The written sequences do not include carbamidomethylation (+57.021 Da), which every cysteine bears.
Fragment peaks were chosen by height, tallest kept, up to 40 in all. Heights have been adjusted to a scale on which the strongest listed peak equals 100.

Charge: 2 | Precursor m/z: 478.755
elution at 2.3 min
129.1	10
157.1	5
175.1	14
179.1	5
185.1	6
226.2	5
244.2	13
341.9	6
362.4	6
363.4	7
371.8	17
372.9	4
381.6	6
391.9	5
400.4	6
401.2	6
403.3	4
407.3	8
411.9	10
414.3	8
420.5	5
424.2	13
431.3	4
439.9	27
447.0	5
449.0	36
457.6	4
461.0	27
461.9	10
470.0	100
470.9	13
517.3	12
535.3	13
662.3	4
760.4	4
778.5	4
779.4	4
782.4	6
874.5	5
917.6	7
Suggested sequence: DKKDPEPK, 0.90
Mods: none
Calculated monoisotopic mass: 955.4975 Da
Explained intensity: 10%
Cleavages seen: 1 of 7
Protein match: Intermembrane transport protein PqiB (pqiB, P43671)
Residues: 535-542
Residues whose order the peaks leave open: D1-K3, D4-K8
Fragment matches:
| m/z | ion |
|---|---|
| 129.1 | y(1)-H2O+ |
| 244.2 | y(2)+ or b(2)+ |
| 371.8 | b(3)+ |
| 782.4 | a(7)+ |

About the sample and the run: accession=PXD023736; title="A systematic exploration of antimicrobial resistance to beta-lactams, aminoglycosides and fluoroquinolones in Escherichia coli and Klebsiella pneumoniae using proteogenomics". Sampled organism(s): Escherichia coli. Clinical Escherichia coli and Klebsiella pneumoniae isolates were profiled by whole genome sequencing, broth microdilution susceptibility testing and shotgun proteomics to see which antimicrobial resistance proteins can be detected by LC-MS/MS and explain resistance to beta-lactams, aminoglycosides and fluoroquinolones. Protein abundances, including porins, were compared between resistant and susceptible isolates. Experimental condition: material: cell pellet; medium: Mueller-Hinton II broth; time: overnight culture. Proteolysis: trypsin. Spectra from Orbitrap Fusion Lumos, fragmentation method HCD. Fragments were measured at unit resolution, so match them within 0.5 m/z.